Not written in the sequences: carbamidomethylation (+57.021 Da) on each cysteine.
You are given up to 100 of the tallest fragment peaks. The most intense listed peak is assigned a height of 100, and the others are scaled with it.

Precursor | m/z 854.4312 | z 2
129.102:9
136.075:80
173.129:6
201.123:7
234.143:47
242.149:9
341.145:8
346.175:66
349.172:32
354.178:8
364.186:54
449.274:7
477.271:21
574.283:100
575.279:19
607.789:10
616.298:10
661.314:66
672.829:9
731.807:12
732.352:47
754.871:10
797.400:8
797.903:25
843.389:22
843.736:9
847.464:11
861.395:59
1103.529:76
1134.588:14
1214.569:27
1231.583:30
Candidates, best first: {"LSYLQK[+114.0429]EASPQDSK": "almost certain"}
Calculated monoisotopic mass: 1706.8475 Da
Mass error: +0.2 ppm
Bonds covered: 10 of 13
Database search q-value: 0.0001
Neutral mass: 1706.848 Da
Order not fixed by the main ion series: L1-S2, P10-Q11, S13-K14
Fragment annotation:
  129.102 y_1-18
  136.075 Y immonium
  173.129 a_2
  201.123 b_2
  234.143 y_2
  242.149 internal LQ
  341.145 internal PQD
  346.175 b_3-18
  349.172 y_3
  364.186 b_3
  449.274 a_4
  477.271 b_4
  574.283 y_5
  607.789 y_10-17(2+)
  616.298 y_10(2+)
  661.314 y_6
  732.352 y_7
  843.389 y_8-18
  847.464 b_6
  861.395 y_8
  1103.529 y_9
  1134.588 b_9
  1214.569 y_10-17
  1231.583 y_10

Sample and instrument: The sample originates from Mus musculus. The sample: material: macrophages; treatment: lipopolysaccharide; extract: K-ε-GG ubiquitin remnant peptide enrichment. The protease used was trypsin. For these measurements the instrument was Q Exactive and fragmentation was done by HCD.